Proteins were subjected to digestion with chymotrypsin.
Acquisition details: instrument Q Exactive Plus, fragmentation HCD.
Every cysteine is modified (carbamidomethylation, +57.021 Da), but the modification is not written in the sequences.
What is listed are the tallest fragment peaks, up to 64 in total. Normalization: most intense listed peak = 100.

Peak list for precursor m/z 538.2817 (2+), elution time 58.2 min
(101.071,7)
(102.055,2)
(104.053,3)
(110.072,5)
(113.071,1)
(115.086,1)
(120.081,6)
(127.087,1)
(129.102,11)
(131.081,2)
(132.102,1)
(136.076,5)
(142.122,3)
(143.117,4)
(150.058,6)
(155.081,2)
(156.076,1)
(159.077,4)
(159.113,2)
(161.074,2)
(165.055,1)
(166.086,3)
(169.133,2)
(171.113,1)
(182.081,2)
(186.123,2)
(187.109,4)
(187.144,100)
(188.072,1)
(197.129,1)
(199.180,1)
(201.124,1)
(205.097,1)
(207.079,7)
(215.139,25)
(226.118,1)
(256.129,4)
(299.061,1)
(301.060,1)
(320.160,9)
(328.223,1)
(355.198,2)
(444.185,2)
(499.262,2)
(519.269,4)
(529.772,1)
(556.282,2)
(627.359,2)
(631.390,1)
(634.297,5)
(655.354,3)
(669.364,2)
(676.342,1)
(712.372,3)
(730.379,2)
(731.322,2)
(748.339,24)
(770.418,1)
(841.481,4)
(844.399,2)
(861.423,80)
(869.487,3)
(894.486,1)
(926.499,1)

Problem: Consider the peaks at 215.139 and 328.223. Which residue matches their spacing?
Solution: gap=113.084; residue=leucine or isoleucine (L/I); residue mass=113.084

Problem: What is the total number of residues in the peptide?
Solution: 10 residues.

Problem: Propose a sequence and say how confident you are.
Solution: TILNDRGVGM
Match probability: 99%
Also possible: none

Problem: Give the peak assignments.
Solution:
imm M 104.05
y1 150.06
a2 187.14
b2-18 197.13
y2 207.08
b2 215.14
b3 328.22
internal-LNDR 499.26
y5 519.27
p-17^2+ 529.77
y6 634.30
y7 748.34
b7 770.42
y8-17 844.40
y8 861.42
b8 869.49
b9 926.50

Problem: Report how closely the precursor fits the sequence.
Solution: m/z (calc) = 538.2819; error = -0.3 ppm.

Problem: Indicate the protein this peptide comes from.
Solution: Nck-associated protein 1 (NCKAP1, Q9Y2A7), residues 18 to 27.

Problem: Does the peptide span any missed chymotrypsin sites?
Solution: The sequence shows 1: after L3.